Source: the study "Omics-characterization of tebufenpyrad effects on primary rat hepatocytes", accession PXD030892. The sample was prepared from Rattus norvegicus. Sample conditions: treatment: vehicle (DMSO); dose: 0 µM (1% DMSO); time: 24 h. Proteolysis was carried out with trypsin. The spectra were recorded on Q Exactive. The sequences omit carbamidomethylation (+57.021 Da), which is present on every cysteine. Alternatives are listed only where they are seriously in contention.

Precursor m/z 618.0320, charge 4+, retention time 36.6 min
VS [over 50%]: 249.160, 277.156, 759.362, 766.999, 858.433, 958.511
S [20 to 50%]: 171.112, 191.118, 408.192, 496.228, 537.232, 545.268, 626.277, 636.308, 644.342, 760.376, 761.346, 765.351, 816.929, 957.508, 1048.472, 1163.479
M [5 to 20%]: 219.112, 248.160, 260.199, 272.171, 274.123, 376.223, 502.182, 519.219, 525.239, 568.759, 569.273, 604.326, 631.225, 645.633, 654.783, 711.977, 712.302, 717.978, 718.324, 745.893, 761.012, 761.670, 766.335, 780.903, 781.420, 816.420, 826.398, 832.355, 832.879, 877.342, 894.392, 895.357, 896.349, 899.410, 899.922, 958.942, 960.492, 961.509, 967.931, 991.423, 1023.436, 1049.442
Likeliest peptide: AVFGCHETYKLDGPEEVECTK
ID confidence: confident
Calculated monoisotopic mass: 2468.0988 Da
Precursor mass error: +0.0 ppm
Protein match: Beta-2-glycoprotein 1 (Apoh, P26644)
Species: Rattus norvegicus
Observed mass: 2468.099 Da
Peak annotations: 171.11 [b2+]; 248.16 [y2+]; 408.19 [y3+]; 496.23 [y8++]; 519.22 [y4-H2O+]; 537.23 [y4+]; 636.31 [y5+]; 645.63 [y16+++]; 717.98 [y18+++]; 765.35 [y6+]; 767.00 [y19+++]; 894.39 [y7+]; 899.41 [y15++]; 958.94 [y16-H2O++]; 967.93 [y16++]; 991.42 [y8+]; 1048.47 [y9+]; 1163.48 [y10+]